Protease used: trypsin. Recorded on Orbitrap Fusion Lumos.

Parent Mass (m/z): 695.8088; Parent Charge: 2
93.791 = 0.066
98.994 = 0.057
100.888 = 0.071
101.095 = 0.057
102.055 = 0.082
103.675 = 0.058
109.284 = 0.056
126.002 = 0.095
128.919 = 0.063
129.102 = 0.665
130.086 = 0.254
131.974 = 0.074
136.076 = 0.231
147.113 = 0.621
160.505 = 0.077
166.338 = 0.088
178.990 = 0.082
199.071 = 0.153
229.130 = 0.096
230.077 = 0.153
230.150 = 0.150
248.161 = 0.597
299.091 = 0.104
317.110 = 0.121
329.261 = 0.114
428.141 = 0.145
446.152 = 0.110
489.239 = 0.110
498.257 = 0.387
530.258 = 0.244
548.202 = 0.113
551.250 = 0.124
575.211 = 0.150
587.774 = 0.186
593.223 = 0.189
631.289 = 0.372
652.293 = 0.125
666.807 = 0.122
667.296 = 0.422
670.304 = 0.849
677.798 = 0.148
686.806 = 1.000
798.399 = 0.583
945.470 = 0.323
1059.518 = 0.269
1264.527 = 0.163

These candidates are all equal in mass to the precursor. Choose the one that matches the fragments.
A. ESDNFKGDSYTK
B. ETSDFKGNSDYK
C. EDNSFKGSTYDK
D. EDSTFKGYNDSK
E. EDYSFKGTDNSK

Option A, ESDNFKGDSYTK.

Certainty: 0.99
Explained peaks: p-H2O++ at 686.806 | y6 at 670.304 | y1-H2O at 129.102 | y1 at 147.113 | y2 at 248.161 | y7 at 798.399 | y4 at 498.257 | y11++ at 631.289 | y8 at 945.470 | y9 at 1059.518 | y1-NH3 at 130.086 | y9++ at 530.258 | immonium Y at 136.076 | b5 at 593.223 | y10++ at 587.774 | internal-DN at 230.077 | b2-H2O at 199.071 | y2-H2O at 230.150 | b5-H2O at 575.211 | b4-H2O at 428.141 | y6-H2O at 652.293 | internal-SDN at 317.110 | b4 at 446.152 | a1 at 102.055